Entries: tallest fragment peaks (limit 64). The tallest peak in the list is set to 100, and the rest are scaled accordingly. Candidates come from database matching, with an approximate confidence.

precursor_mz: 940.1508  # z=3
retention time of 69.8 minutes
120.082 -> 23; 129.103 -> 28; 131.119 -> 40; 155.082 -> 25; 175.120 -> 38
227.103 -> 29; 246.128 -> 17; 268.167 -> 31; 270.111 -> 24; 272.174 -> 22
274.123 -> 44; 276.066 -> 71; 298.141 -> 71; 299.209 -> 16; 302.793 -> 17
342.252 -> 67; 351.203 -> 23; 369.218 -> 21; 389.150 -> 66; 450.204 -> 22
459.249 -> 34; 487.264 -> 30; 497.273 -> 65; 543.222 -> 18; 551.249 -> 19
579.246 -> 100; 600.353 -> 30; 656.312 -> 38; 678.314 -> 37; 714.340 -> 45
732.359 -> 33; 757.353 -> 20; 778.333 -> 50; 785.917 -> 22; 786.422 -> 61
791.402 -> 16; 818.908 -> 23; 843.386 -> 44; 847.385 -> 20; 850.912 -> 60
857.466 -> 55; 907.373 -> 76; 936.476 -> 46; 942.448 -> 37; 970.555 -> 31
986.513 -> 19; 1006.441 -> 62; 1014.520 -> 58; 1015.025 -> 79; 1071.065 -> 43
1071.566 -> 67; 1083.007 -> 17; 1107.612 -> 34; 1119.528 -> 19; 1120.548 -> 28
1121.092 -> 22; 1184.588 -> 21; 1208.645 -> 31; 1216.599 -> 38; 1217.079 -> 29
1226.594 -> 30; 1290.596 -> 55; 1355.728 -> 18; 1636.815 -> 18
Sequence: KLGC[Trioxidation]EVLGVSVDSQFTHLAWINTPR, probability 0.85 or something unlisted, probability 0.15
Mods: trioxidation on C4; Calculated mass: 2817.4120 Da; Mass error: +6.6 ppm; Backbone bonds with an ion: 17 of 24; Measured neutral mass: 2817.431 Da
Peak labels: 175.120 [y1+]; 272.174 [y2+]; 487.264 [y4+]; 600.353 [y5+]; 786.422 [y6+]; 857.466 [y7+]; 970.555 [y8+]; 1107.612 [y9+]; 1208.645 [y10+]; 1355.728 [y11+]; 785.917 [y13++]; 936.476 [y16++]; 1014.520 [y18++]; 1071.065 [y19++]; 299.209 [b3+]; 450.204 [b4+]; 579.246 [b5+]; 678.314 [b6+]; 791.402 [b7+]; 732.359 [b14++]; 551.249 [a5+]; 120.082 [Imm-F]; 1015.025 [y18++ isotope]; 1071.566 [y19++ isotope]

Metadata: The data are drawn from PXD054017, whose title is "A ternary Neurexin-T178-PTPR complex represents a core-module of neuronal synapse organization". Species listed for the study: Mus musculus and Rattus norvegicus. Digestion was done with trypsin. Precursor fragmentation: HCD.